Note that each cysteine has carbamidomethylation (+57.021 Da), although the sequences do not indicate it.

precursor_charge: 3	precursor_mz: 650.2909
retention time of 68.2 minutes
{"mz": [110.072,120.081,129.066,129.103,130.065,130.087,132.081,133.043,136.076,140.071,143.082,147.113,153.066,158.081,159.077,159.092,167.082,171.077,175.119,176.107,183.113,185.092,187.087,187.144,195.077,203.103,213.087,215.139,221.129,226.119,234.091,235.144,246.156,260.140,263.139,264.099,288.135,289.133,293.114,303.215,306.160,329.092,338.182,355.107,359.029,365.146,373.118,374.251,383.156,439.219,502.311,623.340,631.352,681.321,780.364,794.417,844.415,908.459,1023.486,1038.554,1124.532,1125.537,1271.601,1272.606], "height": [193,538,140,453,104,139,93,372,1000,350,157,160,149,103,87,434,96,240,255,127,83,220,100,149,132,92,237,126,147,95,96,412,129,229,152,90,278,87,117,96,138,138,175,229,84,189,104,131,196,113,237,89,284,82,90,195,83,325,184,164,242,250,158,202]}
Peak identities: 147.113 (y1 +K) | 303.215 (y2 +R) | 374.251 (y3 +A) | 502.311 (y4 +Q) | 631.352 (y5 +E) | 794.417 (y6 +Y) | 908.459 (y7 +N) | 1023.486 (y8 +D) | 1124.532 (y9 +T) | 1271.601 (y10 +F) | 129.103 (y1-H2O) | 130.087 (y1-NH3) | 213.087 (b2-H2O) | 373.118 (b3-H2O) | 203.103 (a2) | 120.081 (imm(F)) | 133.043 (imm(C(cam))) | 136.076 (imm(Y)) | 159.092 (imm(W)) | 1125.537 (y9 isotope) | 1272.606 (y10 isotope)
Putative peptide: ETCTWFTDNYEQARK
Confidence in the match: 99%
Modified residues: only the fixed ones
Monoisotopic mass: 1947.8421 Da
Error: +4.5 ppm
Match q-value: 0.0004
Order taken from the database: E1-W5

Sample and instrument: This one is from Mus musculus. Conditions of this sample: strain: C57BL/6J; material: isolated lung alveolar type 2 cells; genotype: wild type (WT/CreERT). Peptides were generated by digestion with trypsin. Note that the data were acquired on Q Exactive HF with HCD fragmentation.